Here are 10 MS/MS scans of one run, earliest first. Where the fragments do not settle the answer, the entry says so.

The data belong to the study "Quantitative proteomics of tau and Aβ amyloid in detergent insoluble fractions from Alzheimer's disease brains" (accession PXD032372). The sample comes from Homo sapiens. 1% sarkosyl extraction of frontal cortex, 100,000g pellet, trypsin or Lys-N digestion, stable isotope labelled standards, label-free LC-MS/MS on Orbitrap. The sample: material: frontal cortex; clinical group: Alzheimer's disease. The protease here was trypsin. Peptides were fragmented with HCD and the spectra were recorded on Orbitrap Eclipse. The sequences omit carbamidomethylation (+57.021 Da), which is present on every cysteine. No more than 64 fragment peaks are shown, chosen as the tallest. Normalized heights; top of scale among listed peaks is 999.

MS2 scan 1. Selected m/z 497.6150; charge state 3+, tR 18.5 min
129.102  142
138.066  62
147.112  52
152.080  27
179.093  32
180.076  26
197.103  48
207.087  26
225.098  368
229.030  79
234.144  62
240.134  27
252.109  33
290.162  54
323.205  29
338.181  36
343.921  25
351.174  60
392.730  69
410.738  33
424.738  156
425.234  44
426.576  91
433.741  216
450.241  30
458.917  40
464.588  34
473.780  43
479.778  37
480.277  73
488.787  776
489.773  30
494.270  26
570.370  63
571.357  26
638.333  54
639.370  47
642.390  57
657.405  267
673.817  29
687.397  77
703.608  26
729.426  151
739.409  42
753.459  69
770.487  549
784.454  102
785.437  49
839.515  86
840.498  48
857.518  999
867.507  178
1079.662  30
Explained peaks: y1 147.112 | y2 234.144 | y6 687.397 | y7 784.454 | y7 2+ 392.730 | y11 2+ 639.370 | y11 3+ 426.576 | y12 3+ 464.588 | b3 351.174 | b4 450.241 | y1-H2O 129.102
Putative peptide: VNHVEKPPKVESK - fairly confident, 90%
Mods: none
Error: -1.4 ppm
Bonds covered: 8 of 12
Apparently also in the isolation window: HSLSGRPLK (2+), giving b2 225.098 | b3 338.181 | y5 570.370 | b6 638.333 | y6 657.405 | y7 770.487 | y8 857.518

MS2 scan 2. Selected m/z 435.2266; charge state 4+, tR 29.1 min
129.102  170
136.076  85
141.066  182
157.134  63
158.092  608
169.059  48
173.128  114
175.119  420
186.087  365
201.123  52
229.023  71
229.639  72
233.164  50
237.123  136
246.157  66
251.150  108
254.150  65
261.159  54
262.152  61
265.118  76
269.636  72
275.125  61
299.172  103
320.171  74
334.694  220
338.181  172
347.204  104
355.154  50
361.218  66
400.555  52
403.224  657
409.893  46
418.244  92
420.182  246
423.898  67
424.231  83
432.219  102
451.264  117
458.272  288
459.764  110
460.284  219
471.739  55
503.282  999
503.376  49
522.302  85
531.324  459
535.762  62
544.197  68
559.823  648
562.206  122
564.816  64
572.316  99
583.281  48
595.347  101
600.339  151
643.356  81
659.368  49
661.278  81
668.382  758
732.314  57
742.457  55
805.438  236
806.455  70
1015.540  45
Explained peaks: y1 175.119 | y2 246.157 | y4 432.219 | b2 251.150 | b3 338.181 | b4 451.264 | b5 522.302 | y1-NH3 158.092 | y9-NH3 2+ 471.739 | y10-H2O 2+ 535.762 | b3-H2O 320.171
Putative peptide: HLSIAQEQGDKVGEAR - fairly confident, 90%
Mods: none
Error: -1.9 ppm
Bonds covered: 7 of 15
Apparently also in the isolation window: HYCTVANPVSR (3+), giving y2 262.152 | y3 361.218 | y4 458.272 | b4 562.206 | y5 572.316 | b5 661.278 | b6 732.314

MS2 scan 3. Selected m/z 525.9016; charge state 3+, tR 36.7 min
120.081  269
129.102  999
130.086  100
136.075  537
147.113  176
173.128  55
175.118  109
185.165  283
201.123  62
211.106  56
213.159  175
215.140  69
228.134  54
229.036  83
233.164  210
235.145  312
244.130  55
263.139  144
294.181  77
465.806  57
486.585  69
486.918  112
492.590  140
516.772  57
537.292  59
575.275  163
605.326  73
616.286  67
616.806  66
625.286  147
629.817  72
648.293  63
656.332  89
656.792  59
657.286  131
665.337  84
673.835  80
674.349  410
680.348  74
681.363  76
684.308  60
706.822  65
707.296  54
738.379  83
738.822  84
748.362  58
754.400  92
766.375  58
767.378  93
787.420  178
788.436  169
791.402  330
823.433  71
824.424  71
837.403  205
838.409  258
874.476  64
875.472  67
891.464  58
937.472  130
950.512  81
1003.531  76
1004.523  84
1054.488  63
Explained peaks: y1 175.118 | y6 754.400 | y7 891.464 | y10 2+ 657.286 | y11 2+ 738.822 | b2 263.139 | y10-CH4SO 2+ 625.286 | a2 235.145 | imm Y 136.075
Putative peptide: VYCM(+15.99)DHTYTTIR - fairly confident, 90%
Mods: oxidation on M4
Error: -1.8 ppm
Bonds covered: 5 of 11

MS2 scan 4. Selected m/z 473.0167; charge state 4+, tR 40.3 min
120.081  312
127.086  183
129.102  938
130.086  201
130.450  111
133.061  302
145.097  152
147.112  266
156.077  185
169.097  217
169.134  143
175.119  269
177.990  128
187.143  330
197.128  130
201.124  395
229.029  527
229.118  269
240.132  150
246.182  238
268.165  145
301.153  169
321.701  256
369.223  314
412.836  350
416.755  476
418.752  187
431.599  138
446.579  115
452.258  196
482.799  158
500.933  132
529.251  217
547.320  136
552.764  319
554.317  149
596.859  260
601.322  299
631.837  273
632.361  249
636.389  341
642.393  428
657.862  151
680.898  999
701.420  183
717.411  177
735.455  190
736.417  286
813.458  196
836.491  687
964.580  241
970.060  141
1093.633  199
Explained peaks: y1 175.119 | y3 369.223 | y7 836.491 | y7 2+ 418.752 | y8 2+ 482.799 | y9 1093.633 | y9 2+ 547.320 | y10 2+ 596.859 | y12 2+ 680.898 | y15 3+ 554.317 | b2 229.118 | y13-NH3 2+ 736.417 | a2 201.124 | int PAV 268.165
Putative peptide: VETAQPAVEKPEIKPPR - confident, 99%
Mods: none
Error: -2.2 ppm
Bonds covered: 8 of 16

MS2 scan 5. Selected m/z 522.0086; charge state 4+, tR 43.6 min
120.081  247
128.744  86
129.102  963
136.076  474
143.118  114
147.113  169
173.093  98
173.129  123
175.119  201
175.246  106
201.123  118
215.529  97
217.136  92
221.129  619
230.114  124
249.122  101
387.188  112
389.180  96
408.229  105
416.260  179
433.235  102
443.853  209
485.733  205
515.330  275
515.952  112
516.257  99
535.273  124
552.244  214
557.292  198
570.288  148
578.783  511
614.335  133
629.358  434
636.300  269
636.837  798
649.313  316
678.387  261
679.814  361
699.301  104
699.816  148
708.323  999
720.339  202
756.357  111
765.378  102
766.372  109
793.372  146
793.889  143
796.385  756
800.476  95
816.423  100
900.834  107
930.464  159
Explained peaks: y1 175.119 | y8 2+ 485.733 | y9 2+ 535.273 | y10 2+ 578.783 | y11 2+ 636.300 | y12 2+ 679.814 | y13 2+ 708.323 | y15 2+ 793.372 | b2 201.123 | b4 387.188 | b6 557.292 | y13-NH3 2+ 699.816 | y14-NH3 2+ 756.357 | a2 173.129
Putative peptide: VTADIGLGSDSVCARPSSHR - confident, 99%
Mods: only the fixed ones
Error: -0.8 ppm
Bonds covered: 11 of 19

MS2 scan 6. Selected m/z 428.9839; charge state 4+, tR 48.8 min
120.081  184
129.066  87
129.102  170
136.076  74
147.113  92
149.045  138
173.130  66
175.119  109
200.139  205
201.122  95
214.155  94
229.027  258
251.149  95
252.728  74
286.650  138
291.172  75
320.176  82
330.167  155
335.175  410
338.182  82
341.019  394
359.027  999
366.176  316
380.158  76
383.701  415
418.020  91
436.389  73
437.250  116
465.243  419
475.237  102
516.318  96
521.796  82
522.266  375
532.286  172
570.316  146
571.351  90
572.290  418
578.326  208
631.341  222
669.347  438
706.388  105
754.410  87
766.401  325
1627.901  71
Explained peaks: y1 175.119 | y2 338.182 | y3 475.237 | y4 572.290 | y4 2+ 286.650 | y5 669.347 | y5 2+ 335.175 | y6 766.401 | y6 2+ 383.701 | b2 251.149 | b3 366.176 | b4 465.243 | b5 578.326 | b6 706.388 | a4 437.250 | imm Y 136.076
Putative peptide: IHDVIQQLPPPHYR - confident, 99%
Mods: none
Error: -5.4 ppm
Bonds covered: 11 of 13

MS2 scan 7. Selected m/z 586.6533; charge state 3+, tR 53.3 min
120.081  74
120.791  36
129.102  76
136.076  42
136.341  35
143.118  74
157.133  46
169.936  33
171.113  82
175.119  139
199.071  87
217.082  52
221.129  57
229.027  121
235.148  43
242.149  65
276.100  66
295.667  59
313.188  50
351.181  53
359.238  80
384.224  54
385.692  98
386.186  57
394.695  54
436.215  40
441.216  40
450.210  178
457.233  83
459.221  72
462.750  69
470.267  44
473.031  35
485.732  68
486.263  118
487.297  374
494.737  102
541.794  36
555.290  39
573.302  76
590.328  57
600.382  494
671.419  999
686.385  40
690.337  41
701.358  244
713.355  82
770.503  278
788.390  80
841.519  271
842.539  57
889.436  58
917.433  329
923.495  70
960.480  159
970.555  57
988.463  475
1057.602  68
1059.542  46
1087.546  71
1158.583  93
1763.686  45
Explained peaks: y1 175.119 | y3 359.238 | y4 487.297 | y5 600.382 | y6 671.419 | y7 770.503 | y8 841.519 | y9 970.555 | y10 1057.602 | b4 486.263 | b5 573.302 | b6 701.358 | b6 2+ 351.181 | b7 788.390 | b7 2+ 394.695 | b8 917.433 | b8 2+ 459.221 | b9 988.463 | b9 2+ 494.737 | b10 1087.546 | b11 1158.583 | y4-NH3 470.267 | b5-H2O 555.290 | b7-H2O 2+ 385.692 | b7-NH3 2+ 386.186 | b8-H2O 2+ 450.210 | b9-H2O 2+ 485.732 | a8 889.436 | a10 1059.542 | int AV-CO 143.118 | int AV 171.113 | int TD-H2O 199.071 | int TD 217.082 | int IQ 242.149 | int AIQ 313.188 | int AIQA 384.224
Putative peptide: LRTDSQSEAVAIQAIR - confident, 99%
Mods: none
Error: -2.9 ppm
Bonds covered: 11 of 15

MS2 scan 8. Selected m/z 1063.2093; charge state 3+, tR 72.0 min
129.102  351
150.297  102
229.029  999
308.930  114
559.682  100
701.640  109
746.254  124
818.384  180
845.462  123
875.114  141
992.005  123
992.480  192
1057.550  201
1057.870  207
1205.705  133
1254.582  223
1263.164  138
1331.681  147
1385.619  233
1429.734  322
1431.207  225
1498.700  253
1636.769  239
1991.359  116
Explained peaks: y11 1254.582 | y12 1385.619 | y13 1498.700 | y14 2+ 818.384 | y23 2+ 1331.681 | y25 2+ 1429.734 | b15 2+ 845.462
Putative peptide: NSKPVHTTILNPHIHLMGDESACIAYIR - tentative, 60%

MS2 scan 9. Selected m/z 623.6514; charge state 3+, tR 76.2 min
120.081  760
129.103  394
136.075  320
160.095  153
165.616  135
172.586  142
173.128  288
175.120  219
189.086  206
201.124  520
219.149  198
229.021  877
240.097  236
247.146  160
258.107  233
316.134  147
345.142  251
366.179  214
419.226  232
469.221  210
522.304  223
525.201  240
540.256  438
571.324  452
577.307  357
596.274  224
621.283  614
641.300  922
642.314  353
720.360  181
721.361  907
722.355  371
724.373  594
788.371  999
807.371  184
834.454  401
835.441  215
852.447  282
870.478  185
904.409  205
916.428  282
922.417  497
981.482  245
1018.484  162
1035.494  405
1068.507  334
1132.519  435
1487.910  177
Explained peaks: y4 419.226 | y6 621.283 | y7 720.360 | y8 807.371 | y9 922.417 | y10 1035.494 | b3 366.179 | b6 721.361 | b7 834.454 | y1-H2O 129.103 | y9-H2O 904.409 | y10-NH3 1018.484
Putative peptide: LHDLQNILDSVSDGQSK - confident, 99%
Mods: none
Error: +2.6 ppm
Bonds covered: 8 of 16

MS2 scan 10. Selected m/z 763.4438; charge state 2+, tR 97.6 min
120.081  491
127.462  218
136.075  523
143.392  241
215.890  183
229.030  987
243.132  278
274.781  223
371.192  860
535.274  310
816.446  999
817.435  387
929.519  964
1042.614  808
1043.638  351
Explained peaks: y7 816.446 | y9 1042.614 | b2 243.132 | b3 371.192
Putative peptide: LEQLILGQLEELK - fairly confident, 90%
Mods: none
Error: -2.1 ppm
Bonds covered: 4 of 12